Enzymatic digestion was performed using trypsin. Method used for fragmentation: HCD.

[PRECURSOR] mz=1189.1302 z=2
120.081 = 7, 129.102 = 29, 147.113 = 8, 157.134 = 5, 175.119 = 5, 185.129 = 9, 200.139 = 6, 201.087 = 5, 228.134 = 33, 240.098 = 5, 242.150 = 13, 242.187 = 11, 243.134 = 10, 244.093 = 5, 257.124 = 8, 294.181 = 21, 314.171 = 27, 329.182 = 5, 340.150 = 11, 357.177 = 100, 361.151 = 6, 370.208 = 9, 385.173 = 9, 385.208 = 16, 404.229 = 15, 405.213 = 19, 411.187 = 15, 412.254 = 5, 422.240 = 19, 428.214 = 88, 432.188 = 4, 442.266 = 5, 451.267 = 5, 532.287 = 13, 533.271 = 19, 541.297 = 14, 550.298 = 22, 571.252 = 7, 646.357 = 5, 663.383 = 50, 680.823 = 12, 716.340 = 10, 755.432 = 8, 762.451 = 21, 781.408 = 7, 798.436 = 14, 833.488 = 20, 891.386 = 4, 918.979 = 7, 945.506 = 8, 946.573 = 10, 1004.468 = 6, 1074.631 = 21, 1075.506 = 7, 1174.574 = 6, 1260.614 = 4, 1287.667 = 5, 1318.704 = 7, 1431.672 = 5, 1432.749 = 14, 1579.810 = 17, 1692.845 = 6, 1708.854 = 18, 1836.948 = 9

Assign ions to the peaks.
357.177 -> b3 | 428.214 -> b4 | 663.383 -> y5 | 228.134 -> b2 | 129.102 -> y1-H2O | 314.171 -> IEA internal | 550.298 -> y4 | 762.451 -> y6 | 294.181 -> y2 | 1074.631 -> y10 | 833.488 -> y7 | 422.240 -> y3 | 405.213 -> y3-NH3 | 533.271 -> y4-NH3 | 1708.854 -> y15 | 1579.810 -> y14 | 404.229 -> y3-H2O | 1432.749 -> y13 | 541.297 -> b5 | 798.436 -> b7 | 242.150 -> LQ internal | 532.287 -> y4-H2O | 680.823 -> b12++ | 242.187 -> LK internal | 243.134 -> IE internal | 946.573 -> y8 | 716.340 -> b13++ | 1836.948 -> y16 | 370.208 -> LQQ internal | 185.129 -> AL internal | 147.113 -> y1 | 945.506 -> b8 | 257.124 -> QQ internal | 918.979 -> y16++ | 1318.704 -> y12 | 120.081 -> F immonium | 781.408 -> b7-NH3 | 200.139 -> a2 | 646.357 -> y5-NH3 | 201.087 -> EA internal | 157.134 -> AL-CO internal | 329.182 -> a3 | 412.254 -> AVLQ internal | 244.093 -> NE internal | 1431.672 -> b13 | 442.266 -> EALK internal

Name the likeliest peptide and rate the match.
1. [Carbamyl]-AIEALKEFNEDGALAVLQQFK (99%)

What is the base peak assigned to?
m/z 357.177 is labelled b3, which refers to the first 3 residues (AIE), charge 1+.

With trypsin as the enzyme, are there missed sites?
1 in total, after K6.

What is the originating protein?
Heterogeneous nuclear ribonucleoprotein Q (SYNCRIP, O60506), residues 61 to 81.